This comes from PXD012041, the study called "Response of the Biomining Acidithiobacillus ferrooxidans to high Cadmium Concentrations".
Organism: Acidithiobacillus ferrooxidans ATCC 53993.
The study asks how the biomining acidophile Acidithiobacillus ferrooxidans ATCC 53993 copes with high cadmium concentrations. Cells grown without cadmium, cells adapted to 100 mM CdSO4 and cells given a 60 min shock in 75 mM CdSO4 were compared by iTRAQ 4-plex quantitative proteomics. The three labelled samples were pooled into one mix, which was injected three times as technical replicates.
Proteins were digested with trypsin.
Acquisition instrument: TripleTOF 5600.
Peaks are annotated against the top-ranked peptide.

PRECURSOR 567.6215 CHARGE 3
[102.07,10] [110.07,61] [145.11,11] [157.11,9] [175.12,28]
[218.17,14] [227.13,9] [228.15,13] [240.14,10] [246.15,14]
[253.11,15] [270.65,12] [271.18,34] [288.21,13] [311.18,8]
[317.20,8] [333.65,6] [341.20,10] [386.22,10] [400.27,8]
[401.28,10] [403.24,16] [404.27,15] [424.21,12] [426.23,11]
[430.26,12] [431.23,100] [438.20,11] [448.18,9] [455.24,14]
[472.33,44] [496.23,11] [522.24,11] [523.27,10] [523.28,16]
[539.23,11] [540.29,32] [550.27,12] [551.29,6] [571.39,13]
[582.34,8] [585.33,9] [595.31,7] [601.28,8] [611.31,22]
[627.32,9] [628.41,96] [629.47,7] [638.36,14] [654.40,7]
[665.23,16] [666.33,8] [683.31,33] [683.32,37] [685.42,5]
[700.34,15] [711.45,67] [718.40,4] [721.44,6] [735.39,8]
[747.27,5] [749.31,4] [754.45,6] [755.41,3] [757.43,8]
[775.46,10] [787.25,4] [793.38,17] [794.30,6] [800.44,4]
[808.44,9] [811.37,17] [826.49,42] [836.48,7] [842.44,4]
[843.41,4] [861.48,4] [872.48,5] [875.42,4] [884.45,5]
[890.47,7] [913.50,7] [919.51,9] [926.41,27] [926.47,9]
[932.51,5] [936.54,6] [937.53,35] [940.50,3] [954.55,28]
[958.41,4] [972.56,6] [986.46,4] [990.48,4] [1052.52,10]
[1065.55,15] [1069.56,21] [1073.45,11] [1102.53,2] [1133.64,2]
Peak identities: [(110.07, "imm. H"), (157.11, "y1-H2O"), (175.12, "y1"), (246.15, "b1"), (271.18, "y2-NH3"), (288.21, "y2"), (317.20, "b2"), (333.65, "b5-NH3(2+)"), (401.28, "y3"), (403.24, "a3"), (424.21, "y11(3+)"), (431.23, "b3"), (472.33, "y4"), (571.39, "y5"), (628.41, "y6"), (683.32, "b5"), (711.45, "y7-CH4SO"), (775.46, "y7"), (793.38, "b6-H2O"), (811.37, "b6"), (872.48, "y8-H2O"), (890.47, "y8"), (926.41, "b7"), (1069.56, "y10-CH4SO"), (1073.45, "b8")]
Assignment: [iTRAQ4plex]-TANHDQDM[Oxidation]GVAIIR
Posterior probability: 99%
PTMs: an iTRAQ 4-plex tag on the N-terminus and oxidation on M8
Chemical formula: C67[13C]3H117N22[15N]O24S
Monoisotopic mass: 1699.8434 Da
Precursor mass error: -0.4 ppm
Intensity explained: 47%
Backbone bonds with an ion: 12 of 13
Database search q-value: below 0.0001
From protein: Chaperonin GroEL (groEL, B5EN19)
Observed mass: 1699.843 Da
Order taken from the database: H4-D5